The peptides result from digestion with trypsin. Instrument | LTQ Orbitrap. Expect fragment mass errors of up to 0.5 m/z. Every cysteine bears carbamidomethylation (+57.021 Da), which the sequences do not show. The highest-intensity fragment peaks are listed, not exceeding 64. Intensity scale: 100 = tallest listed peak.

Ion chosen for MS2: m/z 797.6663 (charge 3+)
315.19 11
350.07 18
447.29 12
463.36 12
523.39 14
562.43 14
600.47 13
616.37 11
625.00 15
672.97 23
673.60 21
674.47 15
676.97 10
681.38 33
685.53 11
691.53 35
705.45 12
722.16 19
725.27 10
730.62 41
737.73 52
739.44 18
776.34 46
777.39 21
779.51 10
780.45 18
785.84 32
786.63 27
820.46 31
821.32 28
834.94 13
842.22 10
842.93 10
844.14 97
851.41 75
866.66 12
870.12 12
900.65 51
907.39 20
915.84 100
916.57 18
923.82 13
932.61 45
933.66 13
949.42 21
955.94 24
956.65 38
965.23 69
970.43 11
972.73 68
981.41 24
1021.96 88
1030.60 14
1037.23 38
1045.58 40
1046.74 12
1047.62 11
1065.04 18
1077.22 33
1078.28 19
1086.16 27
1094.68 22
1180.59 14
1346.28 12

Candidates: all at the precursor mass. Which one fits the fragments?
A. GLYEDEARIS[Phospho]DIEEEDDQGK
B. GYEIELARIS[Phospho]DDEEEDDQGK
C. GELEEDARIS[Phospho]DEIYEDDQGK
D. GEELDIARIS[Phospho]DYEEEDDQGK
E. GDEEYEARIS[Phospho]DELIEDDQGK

Choice B, GYEIELARIS[Phospho]DDEEEDDQGK.

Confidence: 99%
Assignments:
- b15++, 915.84
- y14++, 844.14
- y16++, 965.23
- y17-H3PO4++ or b16++, 972.73
- b13-H3PO4++, 737.73
- y15++, 900.65
- b7, 776.34
- b8, 932.61
- y12++, 730.62
- b9 or b18-H3PO4++, 1045.58
- y18-H3PO4++, 1037.23
- y6, 691.53
- y12-H3PO4++ or y17+++, 681.38
- y7, 820.46
- b12-H3PO4++, 672.97
- b18++, 1094.68
- y8, 949.42
- b7 13C, 777.39
- b12++, 722.16
- b3, 350.07
- y11-H3PO4++, 625.00
- b9++, 523.39
- y5, 562.43
- b17++, 1030.60
- b8 13C, 933.66
- b4, 463.36
- y4, 447.29
- b15-H3PO4++, 866.66
- b6, 705.45
- y3-NH3, 315.19